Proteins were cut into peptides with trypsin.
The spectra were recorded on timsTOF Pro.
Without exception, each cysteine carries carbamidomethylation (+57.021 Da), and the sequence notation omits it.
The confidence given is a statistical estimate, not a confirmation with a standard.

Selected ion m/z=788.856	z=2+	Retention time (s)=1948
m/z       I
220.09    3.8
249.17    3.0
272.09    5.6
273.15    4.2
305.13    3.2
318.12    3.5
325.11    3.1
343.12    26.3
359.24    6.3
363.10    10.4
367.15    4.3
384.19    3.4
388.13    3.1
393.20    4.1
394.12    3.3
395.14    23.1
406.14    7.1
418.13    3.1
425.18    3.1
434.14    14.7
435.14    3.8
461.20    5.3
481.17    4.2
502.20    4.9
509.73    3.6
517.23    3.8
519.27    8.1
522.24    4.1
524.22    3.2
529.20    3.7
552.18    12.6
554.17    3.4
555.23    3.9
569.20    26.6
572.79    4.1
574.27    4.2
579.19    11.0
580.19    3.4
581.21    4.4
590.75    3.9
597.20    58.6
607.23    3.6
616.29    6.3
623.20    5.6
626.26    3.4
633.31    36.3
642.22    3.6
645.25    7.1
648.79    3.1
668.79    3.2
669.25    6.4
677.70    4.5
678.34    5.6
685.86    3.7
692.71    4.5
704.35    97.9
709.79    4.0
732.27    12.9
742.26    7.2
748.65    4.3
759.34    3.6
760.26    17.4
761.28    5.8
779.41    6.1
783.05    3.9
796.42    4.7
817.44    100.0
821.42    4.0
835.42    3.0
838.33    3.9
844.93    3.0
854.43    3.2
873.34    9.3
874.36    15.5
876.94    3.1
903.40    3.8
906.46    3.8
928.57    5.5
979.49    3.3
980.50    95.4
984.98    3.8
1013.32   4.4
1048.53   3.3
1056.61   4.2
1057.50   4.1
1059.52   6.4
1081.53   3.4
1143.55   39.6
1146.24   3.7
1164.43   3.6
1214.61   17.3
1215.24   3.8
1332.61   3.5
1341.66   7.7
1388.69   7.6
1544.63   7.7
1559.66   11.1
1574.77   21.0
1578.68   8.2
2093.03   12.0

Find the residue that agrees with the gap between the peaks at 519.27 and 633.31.
It works out to 114.04, which fits asparagine (N) (residue mass 114.04).

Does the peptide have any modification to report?
No, none.

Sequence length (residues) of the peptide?
The peptide is 13 residues long.

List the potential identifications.
1. SDCAYYIANCAIR (confidence 90%)

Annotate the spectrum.
- y_3+, 359.24
- y_4+, 519.27
- y_5+, 633.31
- y_6+, 704.35
- y_7+, 817.44
- y_8+, 980.50
- y_9+, 1143.55
- y_10+, 1214.61
- b_3+, 363.10
- b_4+, 434.14
- b_5+, 597.20
- b_6+, 760.26
- b_7+, 873.34
- y_5-NH3+, 616.29
- b_5-H2O+, 579.19
- b_6-H2O+, 742.26
- a_5+, 569.20
- a_6+, 732.27
- int CAY, 395.14

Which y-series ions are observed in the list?
y3, y4, y5, y6, y7, y8, y9 and y10.